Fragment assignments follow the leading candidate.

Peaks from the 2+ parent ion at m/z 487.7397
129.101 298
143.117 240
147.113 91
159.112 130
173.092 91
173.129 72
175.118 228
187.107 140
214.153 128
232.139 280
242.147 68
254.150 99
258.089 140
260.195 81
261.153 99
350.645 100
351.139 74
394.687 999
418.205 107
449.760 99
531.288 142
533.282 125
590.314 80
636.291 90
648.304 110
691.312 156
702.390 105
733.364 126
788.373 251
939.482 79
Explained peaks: 159.112 is a(2); 175.118 is y(1); 187.107 is b(2); 232.139 is y(2); 258.089 is int(PC[Carbamidomethyl]); 394.687 is y(7)²⁺; 418.205 is y(4); 531.288 is y(5); 691.312 is y(6); 788.373 is y(7)
Ranking:
1. VSPC[Carbamidomethyl]IADGR (near certain, 99%)
Molecular formula: C39H67N13O14S; Monoisotopic mass: 973.4651 Da; Precursor mass error: -0.3 ppm; Intensity explained: 53%; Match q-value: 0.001; Residues whose order the peaks leave open: V1-S2, A6-D7

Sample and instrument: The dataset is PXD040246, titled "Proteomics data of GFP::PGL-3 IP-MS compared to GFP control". The biological material was derived from Caenorhabditis elegans. The sample: material: embryos; treatment: heat stress (26 °C); extract: GFP-Trap immunoprecipitation. Protease: trypsin. The measurements used Orbitrap Exploris 480 as the mass spectrometer and HCD for fragmentation.